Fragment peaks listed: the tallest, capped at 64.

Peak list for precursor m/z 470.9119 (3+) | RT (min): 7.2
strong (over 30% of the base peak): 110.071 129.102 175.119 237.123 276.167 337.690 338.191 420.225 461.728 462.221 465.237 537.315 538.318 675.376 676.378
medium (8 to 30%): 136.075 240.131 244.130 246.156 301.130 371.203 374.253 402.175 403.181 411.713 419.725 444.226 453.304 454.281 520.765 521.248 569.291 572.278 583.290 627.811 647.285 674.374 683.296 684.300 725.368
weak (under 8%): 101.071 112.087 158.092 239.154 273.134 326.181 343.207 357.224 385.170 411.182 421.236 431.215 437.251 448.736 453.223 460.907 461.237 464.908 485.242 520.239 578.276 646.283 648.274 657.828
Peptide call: RVDNSPPGRGEAR, probability 0.99
Chemical formula: C56H95N23O20; Explained intensity: 22%; Bonds covered: 7 of 12; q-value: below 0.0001; Organism: Akkermansia muciniphila; Measured neutral mass: 1409.714 Da; Order not fixed by the main ion series: P6-E11
Ions assigned: 112.087 Imm-R-NH3, 158.092 y1-NH3, 175.119 y1, 246.156 y2, 343.207 a3, 371.203 b3, 411.713 y8-NH3++, 420.225 y8++, 464.908 prec-H2O+++, 465.237 prec-NH3+++, 485.242 b4, 520.765 y10++, 572.278 b5, 578.276 y11++, 583.290 b11++, 627.811 y12++, 725.368 y7-NH3
Probably mixed in: TYHYAKR (2+), giving 374.253 y3, 402.175 b3, 537.315 y4, 674.374 y5

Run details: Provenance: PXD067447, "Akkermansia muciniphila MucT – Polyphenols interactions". The sample was sourced from Akkermansia muciniphila ATCC BAA-835. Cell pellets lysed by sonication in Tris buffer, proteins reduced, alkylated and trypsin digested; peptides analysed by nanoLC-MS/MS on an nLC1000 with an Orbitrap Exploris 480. Sample details: strain: MucT (ATCC BAA-835); material: cells; medium: basal medium; treatment: vehicle control; time: 21 h. Enzyme: trypsin. Mass spectrometer Orbitrap Exploris 480, fragmentation HCD.